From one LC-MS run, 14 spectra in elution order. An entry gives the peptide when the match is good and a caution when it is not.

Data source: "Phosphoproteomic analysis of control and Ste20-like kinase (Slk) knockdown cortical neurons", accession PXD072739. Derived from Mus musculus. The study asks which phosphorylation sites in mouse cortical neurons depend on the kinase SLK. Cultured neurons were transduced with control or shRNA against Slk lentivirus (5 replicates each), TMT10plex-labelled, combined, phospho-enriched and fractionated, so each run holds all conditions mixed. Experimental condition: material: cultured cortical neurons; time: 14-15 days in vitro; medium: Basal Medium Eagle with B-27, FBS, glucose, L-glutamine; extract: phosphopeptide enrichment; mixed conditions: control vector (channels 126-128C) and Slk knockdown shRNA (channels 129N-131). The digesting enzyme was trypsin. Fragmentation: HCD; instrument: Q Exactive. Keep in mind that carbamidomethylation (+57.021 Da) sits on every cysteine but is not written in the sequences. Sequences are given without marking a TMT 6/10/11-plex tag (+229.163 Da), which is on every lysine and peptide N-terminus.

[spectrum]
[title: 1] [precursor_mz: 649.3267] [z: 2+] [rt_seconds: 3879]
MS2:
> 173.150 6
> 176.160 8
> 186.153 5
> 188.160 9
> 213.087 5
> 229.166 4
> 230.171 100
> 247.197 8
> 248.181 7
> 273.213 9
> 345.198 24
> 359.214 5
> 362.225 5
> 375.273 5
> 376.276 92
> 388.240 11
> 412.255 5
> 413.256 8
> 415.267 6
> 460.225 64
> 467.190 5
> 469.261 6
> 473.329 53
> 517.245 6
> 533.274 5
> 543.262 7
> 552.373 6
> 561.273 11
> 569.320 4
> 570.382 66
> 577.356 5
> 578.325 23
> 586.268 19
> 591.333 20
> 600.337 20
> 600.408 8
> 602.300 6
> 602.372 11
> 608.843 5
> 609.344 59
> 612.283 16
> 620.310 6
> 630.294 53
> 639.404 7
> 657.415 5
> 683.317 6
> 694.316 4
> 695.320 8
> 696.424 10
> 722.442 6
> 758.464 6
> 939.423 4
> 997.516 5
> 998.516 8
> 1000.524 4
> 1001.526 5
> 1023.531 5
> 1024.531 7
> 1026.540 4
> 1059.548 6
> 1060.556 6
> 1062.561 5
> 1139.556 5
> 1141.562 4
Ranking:
* DDTS(ph)PPK | probable, 95%
PTMs: phosphorylation on S4
Theoretical neutral mass: 1296.6368 Da
Bonds covered: 6 of 6
Protein: Rho GTPase-activating protein 21 (Arhgap21, Q6DFV3)
Position in protein: 1106-1112
Taxon: Mus musculus
Peak identities: 230.171 is tag ion, 345.198 is b1, 376.276 is y1, 460.225 is b2, 473.329 is y2, 533.274 is a3, 543.262 is b3-H2O, 552.373 is y3-H2O, 561.273 is b3, 570.382 is y3, 600.337 is parent-H3PO4++, 630.294 is b4-H3PO4, 639.404 is y4-H3PO4

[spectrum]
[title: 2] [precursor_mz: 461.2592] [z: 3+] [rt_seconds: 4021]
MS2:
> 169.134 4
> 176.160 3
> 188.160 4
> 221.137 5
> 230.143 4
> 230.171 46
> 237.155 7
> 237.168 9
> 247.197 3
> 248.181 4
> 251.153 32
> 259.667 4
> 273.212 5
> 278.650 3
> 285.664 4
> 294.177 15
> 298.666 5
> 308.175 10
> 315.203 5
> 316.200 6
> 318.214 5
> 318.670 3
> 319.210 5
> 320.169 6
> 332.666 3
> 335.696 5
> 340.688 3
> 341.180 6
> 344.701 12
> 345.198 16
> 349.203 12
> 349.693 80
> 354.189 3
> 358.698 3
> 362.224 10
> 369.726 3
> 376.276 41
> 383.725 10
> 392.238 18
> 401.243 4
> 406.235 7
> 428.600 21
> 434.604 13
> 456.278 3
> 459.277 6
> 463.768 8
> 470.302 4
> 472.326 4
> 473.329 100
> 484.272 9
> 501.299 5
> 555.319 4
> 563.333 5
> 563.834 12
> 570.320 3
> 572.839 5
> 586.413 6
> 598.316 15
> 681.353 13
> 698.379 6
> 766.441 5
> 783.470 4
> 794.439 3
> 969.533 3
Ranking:
* DRNT(ph)LPK | confident, 99%
PTMs: phosphorylation on T4
Theoretical neutral mass: 1380.7532 Da
Bonds covered: 6 of 6
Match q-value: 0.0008
Peak identities: 230.171 is tag ion, 237.168 is y2++, 251.153 is b2++, 308.175 is b3++, 345.198 is b1, 349.693 is b4-H3PO4++, 376.276 is y1, 406.235 is b5-H3PO4++, 428.600 is parent-H3PO4+++, 470.302 is y6-H3PO4++, 473.329 is y2, 484.272 is b2-NH3, 501.299 is b2, 586.413 is y3, 598.316 is b3-NH3, 698.379 is b4-H3PO4

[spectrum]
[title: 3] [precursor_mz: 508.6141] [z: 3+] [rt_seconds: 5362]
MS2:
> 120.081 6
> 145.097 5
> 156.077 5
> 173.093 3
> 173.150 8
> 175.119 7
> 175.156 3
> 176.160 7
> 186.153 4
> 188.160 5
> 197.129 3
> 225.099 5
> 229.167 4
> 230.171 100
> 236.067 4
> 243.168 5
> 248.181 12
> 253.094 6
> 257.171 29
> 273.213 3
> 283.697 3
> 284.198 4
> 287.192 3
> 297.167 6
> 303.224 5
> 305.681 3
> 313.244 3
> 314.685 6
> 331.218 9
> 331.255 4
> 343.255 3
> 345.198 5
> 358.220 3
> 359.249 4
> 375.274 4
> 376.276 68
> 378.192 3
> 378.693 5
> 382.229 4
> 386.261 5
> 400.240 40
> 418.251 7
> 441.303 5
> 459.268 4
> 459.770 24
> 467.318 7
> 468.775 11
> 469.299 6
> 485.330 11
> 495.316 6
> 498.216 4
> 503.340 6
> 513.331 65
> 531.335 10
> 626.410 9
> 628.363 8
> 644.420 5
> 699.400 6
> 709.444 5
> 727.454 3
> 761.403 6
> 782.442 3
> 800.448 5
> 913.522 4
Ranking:
* TSILT(ph)ADHK | probable, 95%
PTMs: phosphorylation on T5
Theoretical neutral mass: 1522.8162 Da
Bonds covered: 8 of 8
Protein: Protein ELYS (Ahctf1, Q8CJF7)
Position in protein: 1443-1451
Taxon: Mus musculus
Peak identities: 225.099 is int. DH-CO, 230.171 is tag ion, 253.094 is int. DH, 257.171 is y2++, 303.224 is a1, 305.681 is y3-H2O++, 314.685 is y3++, 331.218 is b1, 359.249 is y1-NH3, 376.276 is y1, 400.240 is b2-H2O, 418.251 is b2, 503.340 is a3, 513.331 is y2, 531.335 is b3, 626.410 is b4-H2O, 628.363 is y3, 644.420 is b4, 699.400 is y4, 727.454 is b5-H3PO4, 782.442 is y5-H3PO4, 913.522 is b7-H3PO4

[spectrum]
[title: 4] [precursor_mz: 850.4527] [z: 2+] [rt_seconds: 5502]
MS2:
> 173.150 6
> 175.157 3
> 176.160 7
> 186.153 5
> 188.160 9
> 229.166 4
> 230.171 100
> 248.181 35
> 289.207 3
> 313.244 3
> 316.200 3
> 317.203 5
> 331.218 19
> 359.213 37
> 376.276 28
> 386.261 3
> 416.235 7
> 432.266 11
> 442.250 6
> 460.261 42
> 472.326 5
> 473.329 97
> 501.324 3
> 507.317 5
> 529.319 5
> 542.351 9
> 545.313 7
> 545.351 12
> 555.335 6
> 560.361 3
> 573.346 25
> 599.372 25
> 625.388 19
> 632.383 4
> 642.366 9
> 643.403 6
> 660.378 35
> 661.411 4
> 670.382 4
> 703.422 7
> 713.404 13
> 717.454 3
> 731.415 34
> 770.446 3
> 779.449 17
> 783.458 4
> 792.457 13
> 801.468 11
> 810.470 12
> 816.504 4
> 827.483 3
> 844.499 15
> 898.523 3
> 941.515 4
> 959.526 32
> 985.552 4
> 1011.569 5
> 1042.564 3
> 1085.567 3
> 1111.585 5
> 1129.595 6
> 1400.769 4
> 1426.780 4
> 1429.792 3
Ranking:
* ETISAIDT(ph)SPK | possible, 50%
* ETISAIDTS(ph)PK | possible, 45%
The doubt is over which residue is modified.
Protein: Protein shisa-6 (Shisa6, Q3UH99)
Position in protein: 239-249
Taxon: Mus musculus
Peak identities (best match): 230.171 is tag ion, 331.218 is a1, 359.213 is b1, 376.276 is y1, 432.266 is a2, 442.250 is b2-H2O, 460.261 is b2, 473.329 is y2, 542.351 is y3-H2O, 545.351 is a3, 555.335 is b3-H2O, 560.361 is y3, 573.346 is b3, 632.383 is a4, 642.366 is b4-H2O, 643.403 is y4-H3PO4, 660.378 is b4, 703.422 is a5, 713.404 is b5-H2O, 731.415 is b5, 801.468 is parent-H3PO4++, 816.504 is a6, 844.499 is b6, 941.515 is b7-H2O, 959.526 is b7, 1042.564 is b8-H3PO4, 1129.595 is b9-H3PO4

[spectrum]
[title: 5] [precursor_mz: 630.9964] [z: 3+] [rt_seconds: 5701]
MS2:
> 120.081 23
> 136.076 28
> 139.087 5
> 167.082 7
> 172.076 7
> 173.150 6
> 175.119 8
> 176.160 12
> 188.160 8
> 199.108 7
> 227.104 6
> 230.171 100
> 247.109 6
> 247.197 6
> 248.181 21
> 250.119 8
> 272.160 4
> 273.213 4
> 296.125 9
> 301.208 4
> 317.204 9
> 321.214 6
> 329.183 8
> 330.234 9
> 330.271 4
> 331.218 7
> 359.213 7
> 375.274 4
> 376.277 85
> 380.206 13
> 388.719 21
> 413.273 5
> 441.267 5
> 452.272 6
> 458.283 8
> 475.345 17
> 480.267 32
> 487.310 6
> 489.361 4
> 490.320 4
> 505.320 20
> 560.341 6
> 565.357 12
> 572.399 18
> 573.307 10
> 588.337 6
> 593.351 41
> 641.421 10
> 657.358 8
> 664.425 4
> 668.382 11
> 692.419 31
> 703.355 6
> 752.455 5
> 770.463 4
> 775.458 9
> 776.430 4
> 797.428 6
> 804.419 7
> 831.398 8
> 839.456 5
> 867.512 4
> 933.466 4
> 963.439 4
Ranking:
* SYIVM(ox)SPES(ph)PVK | confident, 98%
PTMs: oxidation on M5 and phosphorylation on S9
Theoretical neutral mass: 1889.9615 Da
Bonds covered: 8 of 11
Protein: Zinc finger and BTB domain-containing protein 44 (Zbtb44, Q8R0A2)
Position in protein: 186-197
Taxon: Mus musculus
Peak identities: 136.076 is imm. Y, 199.108 is int. PE-CO, 227.104 is int. PE, 230.171 is tag ion, 317.204 is b1, 321.214 is y4-H3PO4++, 376.277 is y1, 452.272 is a2, 475.345 is y2, 480.267 is b2, 565.357 is a3, 572.399 is y3, 593.351 is b3, 641.421 is y4-H3PO4, 664.425 is a4, 692.419 is b4, 770.463 is y5-H3PO4, 775.458 is b5-CH4SO, 839.456 is b5, 867.512 is y6-H3PO4

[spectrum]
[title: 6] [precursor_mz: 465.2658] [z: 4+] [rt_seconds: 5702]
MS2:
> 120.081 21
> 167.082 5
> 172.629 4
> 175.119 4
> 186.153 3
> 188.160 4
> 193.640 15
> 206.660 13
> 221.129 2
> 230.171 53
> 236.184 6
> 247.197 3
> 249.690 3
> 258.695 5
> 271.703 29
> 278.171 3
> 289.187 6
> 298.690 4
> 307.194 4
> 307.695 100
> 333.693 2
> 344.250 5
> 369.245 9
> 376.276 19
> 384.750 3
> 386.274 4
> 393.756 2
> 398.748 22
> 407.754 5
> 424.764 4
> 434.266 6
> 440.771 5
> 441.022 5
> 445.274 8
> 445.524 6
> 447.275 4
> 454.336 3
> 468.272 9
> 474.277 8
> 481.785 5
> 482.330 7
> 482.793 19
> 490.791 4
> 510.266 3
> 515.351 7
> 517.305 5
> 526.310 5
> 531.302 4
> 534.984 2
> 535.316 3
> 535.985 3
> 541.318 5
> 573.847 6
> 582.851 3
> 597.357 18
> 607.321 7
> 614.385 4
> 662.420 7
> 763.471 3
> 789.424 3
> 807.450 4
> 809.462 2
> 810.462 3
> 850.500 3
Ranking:
* RIDIS(ph)PSTFRK | confident, 99%
PTMs: phosphorylation on S5
Theoretical neutral mass: 1857.0279 Da
Bonds covered: 5 of 10
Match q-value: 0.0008
Protein: Thyroid hormone receptor-associated protein 3 (Thrap3, Q569Z6)
Position in protein: 675-685
Taxon: Mus musculus
Peak identities: 120.081 is imm. F, 193.640 is b1++, 230.171 is tag ion, 298.690 is b3-H2O++, 307.695 is b3++, 376.276 is y1, 386.274 is b1, 398.748 is b5-H3PO4++, 434.266 is y5++, 440.771 is parent-H3PO4++++, 441.022 is parent-H3PO4++++ 13C, 447.275 is b6-H3PO4++, 474.277 is y6-NH3++, 482.330 is b2-NH3, 482.793 is y6++, 490.791 is b7-H3PO4++, 515.351 is y2-NH3, 517.305 is y7-H3PO4++, 541.318 is b8-H3PO4++, 573.847 is y8-H3PO4++, 597.357 is b3-NH3, 614.385 is b3, 662.420 is y3-NH3, 763.471 is y4-NH3, 850.500 is y5-NH3

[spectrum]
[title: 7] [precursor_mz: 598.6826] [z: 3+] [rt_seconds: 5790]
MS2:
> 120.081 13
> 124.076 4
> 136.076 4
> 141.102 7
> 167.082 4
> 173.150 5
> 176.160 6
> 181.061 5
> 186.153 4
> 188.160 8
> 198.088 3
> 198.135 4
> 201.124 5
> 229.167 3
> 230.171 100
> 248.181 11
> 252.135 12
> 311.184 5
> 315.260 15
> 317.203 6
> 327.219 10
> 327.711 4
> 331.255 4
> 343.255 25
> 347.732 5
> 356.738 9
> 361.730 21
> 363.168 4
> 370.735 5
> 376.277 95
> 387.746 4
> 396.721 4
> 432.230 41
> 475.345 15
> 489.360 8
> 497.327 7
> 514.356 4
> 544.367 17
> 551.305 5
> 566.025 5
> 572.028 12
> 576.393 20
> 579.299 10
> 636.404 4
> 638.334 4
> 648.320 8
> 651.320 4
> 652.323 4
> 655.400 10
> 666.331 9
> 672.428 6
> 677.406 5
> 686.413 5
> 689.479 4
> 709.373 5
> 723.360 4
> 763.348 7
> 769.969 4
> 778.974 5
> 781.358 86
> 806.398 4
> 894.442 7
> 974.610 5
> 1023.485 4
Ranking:
* LPGRS(ph)PSTISLK | confident, 98%
PTMs: phosphorylation on S5
Theoretical neutral mass: 1793.0218 Da
Bonds covered: 8 of 11
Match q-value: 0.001
Protein: Protein piccolo (Pclo, Q9QYX7)
Position in protein: 122-133
Taxon: Mus musculus
Peak identities: 230.171 is tag ion, 311.184 is int. PGR, 315.260 is a1, 327.219 is b4++, 343.255 is b1, 361.730 is b5-H3PO4++, 376.277 is y1, 489.360 is y2, 497.327 is b3, 566.025 is parent-H3PO4+++, 576.393 is y3, 636.404 is b4-NH3, 677.406 is y11-H3PO4++, 689.479 is y4, 974.610 is y7

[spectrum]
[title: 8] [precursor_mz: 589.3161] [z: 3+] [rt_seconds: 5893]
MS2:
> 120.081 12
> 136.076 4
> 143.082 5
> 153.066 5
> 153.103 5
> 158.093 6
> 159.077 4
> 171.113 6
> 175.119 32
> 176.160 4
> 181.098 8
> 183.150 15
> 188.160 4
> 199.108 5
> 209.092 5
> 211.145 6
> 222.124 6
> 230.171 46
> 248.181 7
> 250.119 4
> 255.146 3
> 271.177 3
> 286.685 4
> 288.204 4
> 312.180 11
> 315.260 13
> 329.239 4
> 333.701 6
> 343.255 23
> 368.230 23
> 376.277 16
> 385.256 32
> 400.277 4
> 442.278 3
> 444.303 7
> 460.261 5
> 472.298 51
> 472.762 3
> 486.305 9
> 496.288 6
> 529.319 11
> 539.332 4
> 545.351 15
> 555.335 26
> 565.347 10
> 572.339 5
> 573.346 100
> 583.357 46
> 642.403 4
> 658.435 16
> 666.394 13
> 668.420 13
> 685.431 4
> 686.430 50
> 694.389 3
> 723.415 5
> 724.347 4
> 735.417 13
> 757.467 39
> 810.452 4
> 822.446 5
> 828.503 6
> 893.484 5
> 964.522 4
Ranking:
* IETIAASST(ph)PTPIR | probable, 95%
PTMs: phosphorylation on T9
Theoretical neutral mass: 1764.9226 Da
Bonds covered: 11 of 13
Protein: Arf-GAP with GTPase, ANK repeat and PH domain-containing protein 3 (Agap3, Q8VHH5)
Position in protein: 351-364
Taxon: Mus musculus
Peak identities: 143.082 is int. AA, 158.093 is y1-NH3, 159.077 is int. AS, 171.113 is int. PT-CO, 175.119 is y1, 181.098 is int. PT-H2O, 183.150 is int. PI-CO, 199.108 is int. PT, 211.145 is int. PI, 230.171 is tag ion, 271.177 is y2-NH3, 288.204 is y2, 315.260 is a1, 333.701 is y6-H3PO4++, 343.255 is b1, 368.230 is y3-NH3, 385.256 is y3, 444.303 is a2, 472.298 is b2, 486.305 is y4, 545.351 is a3, 555.335 is b3-H2O, 565.347 is y5-H2O, 573.346 is b3, 583.357 is y5, 658.435 is a4, 666.394 is y6-H3PO4, 668.420 is b4-H2O, 686.430 is b4, 757.467 is b5, 828.503 is b6

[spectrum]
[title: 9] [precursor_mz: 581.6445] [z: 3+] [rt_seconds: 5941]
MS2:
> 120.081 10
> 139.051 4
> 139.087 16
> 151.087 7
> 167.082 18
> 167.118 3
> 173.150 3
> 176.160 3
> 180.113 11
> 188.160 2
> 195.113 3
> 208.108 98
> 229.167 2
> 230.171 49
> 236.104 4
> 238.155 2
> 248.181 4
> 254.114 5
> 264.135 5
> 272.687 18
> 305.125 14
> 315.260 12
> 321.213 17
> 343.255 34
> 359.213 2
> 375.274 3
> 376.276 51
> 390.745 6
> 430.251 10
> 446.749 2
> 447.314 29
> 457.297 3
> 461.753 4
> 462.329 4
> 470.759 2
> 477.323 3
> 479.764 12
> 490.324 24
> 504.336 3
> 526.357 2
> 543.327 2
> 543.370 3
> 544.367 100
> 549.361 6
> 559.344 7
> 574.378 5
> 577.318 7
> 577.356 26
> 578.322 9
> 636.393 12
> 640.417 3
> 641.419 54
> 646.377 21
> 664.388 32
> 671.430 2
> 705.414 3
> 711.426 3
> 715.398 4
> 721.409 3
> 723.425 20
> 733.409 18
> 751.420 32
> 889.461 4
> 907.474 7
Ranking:
* LFSSSSS(ph)PPPAK | probable, 90%
* LFSSSS(ph)SPPPAK | unlikely, 10%
The doubt is over which residue is modified.
PTMs: phosphorylation on S7
Theoretical neutral mass: 1741.9057 Da
Bonds covered: 9 of 11
Protein: C-Jun-amino-terminal kinase-interacting protein 3 (Mapk8ip3, Q9ESN9)
Position in protein: 580-591
Taxon: Mus musculus
Peak identities (best match): 120.081 is imm. F, 167.118 is int. PP-CO, 195.113 is int. PP, 230.171 is tag ion, 272.687 is y3++, 315.260 is a1, 321.213 is y4++, 343.255 is b1, 376.276 is y1, 447.314 is y2, 462.329 is a2, 490.324 is b2, 526.357 is y3-H2O, 544.367 is y3, 549.361 is a3, 559.344 is b3-H2O, 577.356 is b3, 636.393 is a4, 641.419 is y4, 646.377 is b4-H2O, 664.388 is b4, 723.425 is a5, 733.409 is b5-H2O, 751.420 is b5, 907.474 is b7-H3PO4

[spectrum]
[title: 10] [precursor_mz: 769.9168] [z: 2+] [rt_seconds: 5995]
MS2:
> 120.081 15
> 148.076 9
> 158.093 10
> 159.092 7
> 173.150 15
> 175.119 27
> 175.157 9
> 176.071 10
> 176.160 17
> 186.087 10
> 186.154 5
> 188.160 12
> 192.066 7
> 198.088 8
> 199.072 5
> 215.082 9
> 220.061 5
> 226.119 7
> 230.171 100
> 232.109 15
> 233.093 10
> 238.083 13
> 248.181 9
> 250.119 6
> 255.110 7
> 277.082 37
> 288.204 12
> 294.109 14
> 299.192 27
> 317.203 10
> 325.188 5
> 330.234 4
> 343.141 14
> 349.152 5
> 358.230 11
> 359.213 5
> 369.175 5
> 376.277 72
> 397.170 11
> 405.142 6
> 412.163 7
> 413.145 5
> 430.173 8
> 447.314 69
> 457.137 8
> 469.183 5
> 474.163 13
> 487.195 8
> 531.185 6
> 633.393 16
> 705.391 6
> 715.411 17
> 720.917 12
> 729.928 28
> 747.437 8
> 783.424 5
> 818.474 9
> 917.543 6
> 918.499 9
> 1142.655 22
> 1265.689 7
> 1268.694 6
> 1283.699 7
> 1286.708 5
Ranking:
* S(ph)PQVLSSSLGVR | probable, 90%
PTMs: phosphorylation on S1
Theoretical neutral mass: 1537.8068 Da
Bonds covered: 5 of 11
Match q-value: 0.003
Protein: B-cell CLL/lymphoma 9-like protein (Bcl9l, Q67FY2)
Position in protein: 972-983
Taxon: Mus musculus
Peak identities: 158.093 is y1-NH3, 175.119 is y1, 230.171 is tag ion, 369.175 is a1, 397.170 is b1, 705.391 is y7, 720.917 is parent-H3PO4++, 818.474 is y8, 917.543 is y9, 1142.655 is y11

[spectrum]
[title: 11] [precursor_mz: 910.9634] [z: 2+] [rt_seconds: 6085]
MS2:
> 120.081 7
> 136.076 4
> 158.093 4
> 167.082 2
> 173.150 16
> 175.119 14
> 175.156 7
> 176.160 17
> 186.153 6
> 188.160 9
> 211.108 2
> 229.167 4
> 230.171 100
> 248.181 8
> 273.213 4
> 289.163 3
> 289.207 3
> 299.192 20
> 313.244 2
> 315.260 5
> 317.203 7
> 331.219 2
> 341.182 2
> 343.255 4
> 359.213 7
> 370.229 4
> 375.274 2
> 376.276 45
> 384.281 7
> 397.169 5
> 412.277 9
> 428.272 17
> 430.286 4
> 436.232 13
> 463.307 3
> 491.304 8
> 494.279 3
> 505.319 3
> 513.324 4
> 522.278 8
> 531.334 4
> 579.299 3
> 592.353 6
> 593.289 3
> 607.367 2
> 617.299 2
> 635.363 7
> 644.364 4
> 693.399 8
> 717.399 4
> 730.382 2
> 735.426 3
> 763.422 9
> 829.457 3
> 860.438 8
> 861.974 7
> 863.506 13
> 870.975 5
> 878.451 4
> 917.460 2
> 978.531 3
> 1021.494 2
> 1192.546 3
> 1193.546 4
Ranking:
* S(ph)ITMTDGLTTDK | likely, 65%
* SITMT(ph)DGLTTDK | unlikely, 25%
* SIT(ph)MTDGLTTDK | unlikely, 10%
The doubt is over which residue is modified.
Protein: SH2 domain-containing protein 3C (Sh2d3c, Q9QZS8)
Position in protein: 354-365
Taxon: Mus musculus
Peak identities (best match): 230.171 is tag ion, 376.276 is y1, 397.169 is b1, 412.277 is b2-H3PO4, 491.304 is y2, 513.324 is b3-H3PO4, 592.353 is y3, 593.289 is b3-H2O, 644.364 is b4-H3PO4, 693.399 is y4, 860.438 is b6-H3PO4, 861.974 is parent-H3PO4++, 863.506 is y6, 917.460 is b7-H3PO4, 978.531 is y7

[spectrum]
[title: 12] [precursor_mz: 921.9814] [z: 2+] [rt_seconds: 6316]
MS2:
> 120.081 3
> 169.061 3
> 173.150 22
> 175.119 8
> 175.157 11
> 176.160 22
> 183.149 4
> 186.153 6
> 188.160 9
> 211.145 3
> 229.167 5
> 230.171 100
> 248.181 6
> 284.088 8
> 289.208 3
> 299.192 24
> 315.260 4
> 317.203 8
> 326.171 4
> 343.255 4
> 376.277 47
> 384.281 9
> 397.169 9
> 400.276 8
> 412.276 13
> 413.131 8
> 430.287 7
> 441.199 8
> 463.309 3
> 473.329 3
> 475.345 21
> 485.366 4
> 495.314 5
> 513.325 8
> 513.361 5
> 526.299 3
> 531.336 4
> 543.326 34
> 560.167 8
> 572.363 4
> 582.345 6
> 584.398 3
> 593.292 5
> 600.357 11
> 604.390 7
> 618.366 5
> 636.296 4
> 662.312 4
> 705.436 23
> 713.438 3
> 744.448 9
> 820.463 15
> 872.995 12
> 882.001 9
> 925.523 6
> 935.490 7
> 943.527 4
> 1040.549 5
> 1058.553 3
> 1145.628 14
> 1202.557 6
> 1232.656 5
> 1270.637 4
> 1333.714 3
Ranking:
* S(ph)LTSPLDDTEVK | likely, 75%
* SLTS(ph)PLDDTEVK | unlikely, 25%
The doubt is over which residue is modified.
Protein: Vesicle-associated membrane protein-associated protein B (Vapb, Q9QY76)
Position in protein: 156-167
Taxon: Mus musculus
Peak identities (best match): 230.171 is tag ion, 326.171 is int. PLD, 376.277 is y1, 397.169 is b1, 412.276 is b2-H3PO4, 441.199 is int. PLDD, 475.345 is y2, 513.325 is b3-H3PO4, 593.292 is b3-H2O, 600.357 is b4-H3PO4, 604.390 is y3, 705.436 is y4, 820.463 is y5, 872.995 is parent-H3PO4++, 925.523 is b7-H3PO4, 935.490 is y6, 1040.549 is b8-H3PO4, 1145.628 is y8, 1232.656 is y9, 1270.637 is b10-H3PO4, 1333.714 is y10

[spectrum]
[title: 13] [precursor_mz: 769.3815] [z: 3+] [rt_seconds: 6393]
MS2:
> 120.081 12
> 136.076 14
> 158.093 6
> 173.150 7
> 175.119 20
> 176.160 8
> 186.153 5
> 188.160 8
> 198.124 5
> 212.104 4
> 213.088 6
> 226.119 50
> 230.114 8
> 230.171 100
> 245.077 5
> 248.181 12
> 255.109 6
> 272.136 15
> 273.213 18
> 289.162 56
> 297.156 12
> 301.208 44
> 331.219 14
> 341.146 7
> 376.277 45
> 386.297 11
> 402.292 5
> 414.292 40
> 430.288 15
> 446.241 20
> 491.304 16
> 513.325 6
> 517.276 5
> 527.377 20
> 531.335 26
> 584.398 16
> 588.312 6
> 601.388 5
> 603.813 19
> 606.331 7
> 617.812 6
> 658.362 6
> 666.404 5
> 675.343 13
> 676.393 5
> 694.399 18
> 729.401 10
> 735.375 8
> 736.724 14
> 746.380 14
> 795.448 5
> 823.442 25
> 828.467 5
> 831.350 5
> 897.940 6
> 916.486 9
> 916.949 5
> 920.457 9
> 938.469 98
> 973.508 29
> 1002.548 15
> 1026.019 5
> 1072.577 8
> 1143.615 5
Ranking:
* ALLGFS(ph)SDVTDREDDK | possible, 60%
* ALLGFSS(ph)DVTDREDDK | possible, 40%
The doubt is over which residue is modified.
Protein: Striatin (Strn, O55106)
Position in protein: 185-200
Taxon: Mus musculus
Peak identities (best match): 120.081 is imm. F, 230.171 is tag ion, 273.213 is a1, 301.208 is b1, 376.277 is y1, 386.297 is a2, 414.292 is b2, 446.241 is y5++, 491.304 is y2, 527.377 is b3, 584.398 is b4, 603.813 is y8++, 606.331 is y3, 735.375 is y4, 736.724 is parent-H3PO4+++, 897.940 is y14-H3PO4++, 916.949 is b15-H3PO4++, 1002.548 is b8-H3PO4

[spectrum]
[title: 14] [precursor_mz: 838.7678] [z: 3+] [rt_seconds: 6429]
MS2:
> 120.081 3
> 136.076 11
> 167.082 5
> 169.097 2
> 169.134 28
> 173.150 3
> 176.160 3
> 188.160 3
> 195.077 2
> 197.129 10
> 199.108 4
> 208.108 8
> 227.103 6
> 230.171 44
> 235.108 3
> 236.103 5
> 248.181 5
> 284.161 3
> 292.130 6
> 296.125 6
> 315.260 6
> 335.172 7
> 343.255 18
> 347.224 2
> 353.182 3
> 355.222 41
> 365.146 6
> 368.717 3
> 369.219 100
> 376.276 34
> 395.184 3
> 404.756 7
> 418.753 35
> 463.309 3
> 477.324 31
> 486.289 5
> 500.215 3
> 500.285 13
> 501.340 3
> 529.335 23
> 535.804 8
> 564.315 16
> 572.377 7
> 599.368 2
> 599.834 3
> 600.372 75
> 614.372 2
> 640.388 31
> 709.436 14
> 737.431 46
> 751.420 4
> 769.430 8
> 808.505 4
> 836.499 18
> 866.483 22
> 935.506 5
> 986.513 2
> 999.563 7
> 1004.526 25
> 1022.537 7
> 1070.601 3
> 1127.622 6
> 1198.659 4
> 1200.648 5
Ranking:
* LWAHVYAGAPVSS(ph)PEYTK | probable, 90%
* LWAHVYAGAPVS(ph)SPEYTK | unlikely, 10%
The doubt is over which residue is modified.
PTMs: phosphorylation on S13
Theoretical neutral mass: 2513.2762 Da
Bonds covered: 14 of 17
Protein: Ubiquitin-conjugating enzyme E2 K (Ube2k, P61087)
Position in protein: 147-164
Taxon: Mus musculus
Peak identities (best match): 136.076 is imm. Y, 169.097 is int. AP, 169.134 is int. PV-CO, 197.129 is int. PV, 199.108 is int. PE-CO, 227.103 is int. PE, 230.171 is tag ion, 235.108 is int. YA, 284.161 is int. PVS, 292.130 is int. YAG, 315.260 is a1, 343.255 is b1, 369.219 is b4++, 376.276 is y1, 395.184 is int. WAH, 418.753 is b5++, 477.324 is y2, 500.285 is b6++, 501.340 is a2, 529.335 is b2, 535.804 is b7++, 564.315 is b8++, 572.377 is a3, 599.834 is b9++, 600.372 is b3, 640.388 is y3, 709.436 is a4, 737.431 is b4, 751.420 is y4-H2O, 769.430 is y4, 808.505 is a5, 836.499 is b5, 866.483 is y5, 935.506 is y6-H3PO4, 999.563 is b6, 1022.537 is y7-H3PO4, 1070.601 is b7, 1127.622 is b8, 1198.659 is b9